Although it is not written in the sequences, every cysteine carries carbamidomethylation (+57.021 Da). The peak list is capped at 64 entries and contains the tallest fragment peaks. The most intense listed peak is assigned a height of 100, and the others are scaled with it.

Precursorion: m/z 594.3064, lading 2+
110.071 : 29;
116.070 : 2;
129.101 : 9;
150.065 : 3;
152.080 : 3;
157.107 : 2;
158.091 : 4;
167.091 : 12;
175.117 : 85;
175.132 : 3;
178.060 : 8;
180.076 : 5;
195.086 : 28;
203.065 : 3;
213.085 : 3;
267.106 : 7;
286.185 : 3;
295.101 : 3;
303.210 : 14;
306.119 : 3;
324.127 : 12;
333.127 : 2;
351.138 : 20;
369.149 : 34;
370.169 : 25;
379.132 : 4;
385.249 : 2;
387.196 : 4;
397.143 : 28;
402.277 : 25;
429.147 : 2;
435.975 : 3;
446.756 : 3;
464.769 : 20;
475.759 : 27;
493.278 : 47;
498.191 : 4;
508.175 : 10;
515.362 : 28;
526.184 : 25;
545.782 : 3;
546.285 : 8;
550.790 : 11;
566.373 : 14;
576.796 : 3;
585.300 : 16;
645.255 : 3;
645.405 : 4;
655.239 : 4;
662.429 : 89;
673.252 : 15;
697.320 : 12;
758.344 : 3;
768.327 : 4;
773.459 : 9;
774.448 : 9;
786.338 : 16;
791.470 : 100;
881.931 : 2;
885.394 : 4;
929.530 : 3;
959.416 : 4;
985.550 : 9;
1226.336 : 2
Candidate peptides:
- SDGHEFIVKR	0.99
Modifications: none | Molecular formula: C52H82N16O16 | Backbone bonds with an ion: 9 of 9 | From protein: Elongin-C (ELOC, Q15369) | Position in protein: 24-33 | Taxon: Homo sapiens | Observed mass: 1186.598 Da | Stretches of unproven order: none
Assigned peaks:
H immonium	110.07
y_1-H2O	157.11
y_1-NH3	158.09
int GH-CO	167.09
y_1	175.12
int GH	195.09
b_2	203.07
int HE	267.11
y_2-NH3	286.19
y_2	303.21
int GHE-H2O	306.12
int GHE	324.13
a_4	369.15
b_4-H2O	379.13
y_3-NH3	385.25
b_4	397.14
y_3	402.28
y_7 2+	464.77
y_8 2+	493.28
a_5	498.19
b_5-H2O	508.18
y_4	515.36
b_5	526.18
y_9 2+	550.79
prec-H2O 2+	585.30
a_6	645.26
y_5-NH3	645.41
b_6-H2O	655.24
y_5	662.43
b_6	673.25
a_7	758.34
b_7-H2O	768.33
y_6-H2O	773.46
y_6-NH3	774.45
b_7	786.34
y_6	791.47
b_8	885.39
y_8	985.55

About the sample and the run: Sample organism: Homo sapiens. Fragmented using HCD.